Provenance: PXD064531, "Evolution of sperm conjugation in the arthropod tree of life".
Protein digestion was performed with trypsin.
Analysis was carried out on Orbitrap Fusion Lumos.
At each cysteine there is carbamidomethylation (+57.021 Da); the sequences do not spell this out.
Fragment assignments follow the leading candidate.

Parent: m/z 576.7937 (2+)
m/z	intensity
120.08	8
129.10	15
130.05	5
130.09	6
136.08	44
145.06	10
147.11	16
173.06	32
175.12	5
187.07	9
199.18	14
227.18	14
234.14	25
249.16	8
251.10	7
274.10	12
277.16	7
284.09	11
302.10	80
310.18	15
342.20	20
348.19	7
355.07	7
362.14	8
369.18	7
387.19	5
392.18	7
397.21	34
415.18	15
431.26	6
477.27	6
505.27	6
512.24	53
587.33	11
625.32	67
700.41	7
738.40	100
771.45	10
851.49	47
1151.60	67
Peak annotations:
y_1: 147.11
y_2: 234.14
y_3: 397.21
y_4: 512.24
y_5: 625.32
y_6: 738.40
y_7: 851.49
b_2: 173.06
b_3: 302.10
b_4: 415.18
y_1-H2O: 129.10
y_1-NH3: 130.09
b_3-H2O: 284.09
a_2: 145.06
a_3: 274.10
a_4: 387.19
GE internal: 187.07
IL-CO internal: 199.18
IL internal: 227.18
YS internal: 251.10
LID internal: 342.20
IDY internal: 392.18
LIDY internal: 505.27
imm. Y: 136.08
Rank 1: DGEILIDYSK (99%)
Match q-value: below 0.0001
Measured neutral mass: 1151.573 Da
Order not shown by the fragments: D1-G2